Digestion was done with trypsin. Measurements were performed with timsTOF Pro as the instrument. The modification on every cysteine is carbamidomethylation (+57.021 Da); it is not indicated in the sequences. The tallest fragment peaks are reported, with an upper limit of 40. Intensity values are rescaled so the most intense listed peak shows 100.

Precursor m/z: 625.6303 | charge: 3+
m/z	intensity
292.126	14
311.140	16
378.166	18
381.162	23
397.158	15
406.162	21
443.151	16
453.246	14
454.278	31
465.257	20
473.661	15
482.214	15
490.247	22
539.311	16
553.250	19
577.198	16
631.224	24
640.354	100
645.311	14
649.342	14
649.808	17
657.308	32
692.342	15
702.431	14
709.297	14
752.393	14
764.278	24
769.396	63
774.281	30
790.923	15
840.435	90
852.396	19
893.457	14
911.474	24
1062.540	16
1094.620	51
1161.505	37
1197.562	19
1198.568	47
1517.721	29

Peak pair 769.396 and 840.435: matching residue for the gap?
Difference 71.039, in line with alanine (A) (residue mass 71.037).

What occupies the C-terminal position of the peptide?
Lysine, written K.

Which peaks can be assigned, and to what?
454.278 = y4; 640.354 = y5 +W; 769.396 = y6 +E; 840.435 = y7 +A; 911.474 = y8 +A; 1197.562 = y11 +GDN; 649.808 = y12^2+ +T; 292.126 = b3 +YGA; 893.457 = y8-H2O

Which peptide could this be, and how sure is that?
  YGAVWTGDNAAEWGHLK	0.99

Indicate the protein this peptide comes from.
Neutral alpha-glucosidase AB (ganaba, A0A6P6P3Z4, Carassius auratus), residues 616 to 632; it is shared, with other genes numbering 24.

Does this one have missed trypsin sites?
None were missed.

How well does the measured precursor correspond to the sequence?
The m/z should be 625.6322 in theory, so the error is -3.0 ppm.

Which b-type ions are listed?
b3.